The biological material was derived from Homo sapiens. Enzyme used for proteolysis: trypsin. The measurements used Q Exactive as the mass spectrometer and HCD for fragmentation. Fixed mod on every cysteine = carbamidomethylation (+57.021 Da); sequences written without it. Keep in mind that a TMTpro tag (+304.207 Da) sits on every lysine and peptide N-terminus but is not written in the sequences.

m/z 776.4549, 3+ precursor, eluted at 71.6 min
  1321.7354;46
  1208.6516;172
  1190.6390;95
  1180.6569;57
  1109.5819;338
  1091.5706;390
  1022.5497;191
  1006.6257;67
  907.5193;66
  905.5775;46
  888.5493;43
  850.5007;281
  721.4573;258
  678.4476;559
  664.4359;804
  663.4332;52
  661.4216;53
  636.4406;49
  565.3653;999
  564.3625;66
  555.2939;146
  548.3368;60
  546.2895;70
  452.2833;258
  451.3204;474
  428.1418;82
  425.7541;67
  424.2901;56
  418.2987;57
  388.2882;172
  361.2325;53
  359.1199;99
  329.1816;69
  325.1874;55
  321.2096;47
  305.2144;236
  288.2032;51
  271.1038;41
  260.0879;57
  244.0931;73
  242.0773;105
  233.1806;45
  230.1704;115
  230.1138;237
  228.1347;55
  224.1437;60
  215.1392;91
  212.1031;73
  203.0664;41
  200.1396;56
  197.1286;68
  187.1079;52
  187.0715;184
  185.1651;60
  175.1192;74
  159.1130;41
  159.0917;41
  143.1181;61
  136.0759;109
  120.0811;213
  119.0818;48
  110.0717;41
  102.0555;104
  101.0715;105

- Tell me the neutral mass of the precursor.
  Take the m/z, subtract 1.00728, multiply what remains by 3, and you get 2326.343 Da.

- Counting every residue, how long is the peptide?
  16 residues.

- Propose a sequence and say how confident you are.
  FLVGEGDSVITQVLNK (very strong)

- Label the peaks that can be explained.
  {"y1 +K": 451.3204, "y3 +LN": 678.4476, "y5 +QV": 905.5775, "y6 +T": 1006.6257, "b1 +F": 452.2833, "b2 +L": 565.3653, "b3 +V": 664.4359, "b4 +G": 721.4573, "b5 +E": 850.5007, "b6 +G": 907.5193, "b7 +D": 1022.5497, "b8 +S": 1109.5819, "b9 +V": 1208.6516, "b10 +I": 1321.7354, "y2-NH3": 548.3368, "y3-NH3": 661.4216, "y5-NH3": 888.5493, "b8-H2O": 1091.5706, "b9-H2O": 1190.6390, "a1": 424.2901, "a3": 636.4406, "a9": 1180.6569, "int SV-CO": 159.1130, "int GE": 187.0715, "int SV": 187.1079, "int IT-H2O": 197.1286, "int QV-CO": 200.1396, "int DS": 203.0664, "int TQ-H2O": 212.1031, "int IT": 215.1392, "int QV": 228.1347, "int TQ": 230.1138, "int GDS-H2O": 242.0773, "int GEG": 244.0931, "int GDS": 260.0879, "int TQV": 329.1816, "int GEGD": 359.1199, "imm(Q)": 101.0715, "imm(E)": 102.0555, "imm(F)": 120.0811, "tag ion": 305.2144}

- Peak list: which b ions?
  b1, b2, b3, b4, b5, b6, b7, b8, b9 and b10.

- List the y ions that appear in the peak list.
  y1, y3, y5 and y6.

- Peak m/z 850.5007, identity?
  The peak at m/z 850.5007 is the ion b5, which here means the first 5 residues (FLVGE), charge 1+.

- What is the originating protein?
  PC4 and SFRS1-interacting protein (PSIP1, O75475), residues 427 to 442.